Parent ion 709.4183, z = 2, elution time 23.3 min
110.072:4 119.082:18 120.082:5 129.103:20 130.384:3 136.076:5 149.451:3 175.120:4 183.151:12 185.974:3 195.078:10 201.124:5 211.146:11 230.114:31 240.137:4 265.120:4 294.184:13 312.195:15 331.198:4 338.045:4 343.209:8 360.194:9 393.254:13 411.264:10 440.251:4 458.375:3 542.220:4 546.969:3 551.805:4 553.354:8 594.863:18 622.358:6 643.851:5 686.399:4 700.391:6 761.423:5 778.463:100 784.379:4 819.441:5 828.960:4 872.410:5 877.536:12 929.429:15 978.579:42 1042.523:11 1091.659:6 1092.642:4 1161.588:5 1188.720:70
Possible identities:
1) TQPITVPQPIPAR - very strong
Modifications: none
Calculated mass: 1416.8089 Da
Explained intensity: 67%
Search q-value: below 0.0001
Source protein: YbbR-like domain-containing protein (C3Y92_11870, A0A4P6I233)
Residues: 168-180
Order taken from the database: T1-Q2, P7-Q8, P9-I10, P11-A12
Peak assignments: 175.120 -> y1+ | 183.151 -> PI-CO internal | 201.124 -> TV internal | 211.146 -> PI internal | 230.114 -> b2+ | 294.184 -> PIT-H2O internal | 312.195 -> PIT internal | 343.209 -> y3+ | 411.264 -> PITV internal | 440.251 -> b4+ | 553.354 -> y5+ | 594.863 -> y11++ | 622.358 -> b6-H2O+ | 761.423 -> y7-NH3+ | 778.463 -> y7+ | 877.536 -> y8+ | 978.579 -> y9+ | 1091.659 -> y10+ | 1188.720 -> y11+

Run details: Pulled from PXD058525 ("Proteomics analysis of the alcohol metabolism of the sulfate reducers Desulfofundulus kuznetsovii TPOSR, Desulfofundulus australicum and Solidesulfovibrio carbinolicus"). Conditions of this sample: material: cells; genotype: wild type; treatment: electron donor: ethanol; dose: 20 mM; medium: sulfate basal medium with cobalt and vitamin B12; time: mid-exponential phase. Digested with trypsin. Instrument: Orbitrap Exploris 480; fragmentation: HCD.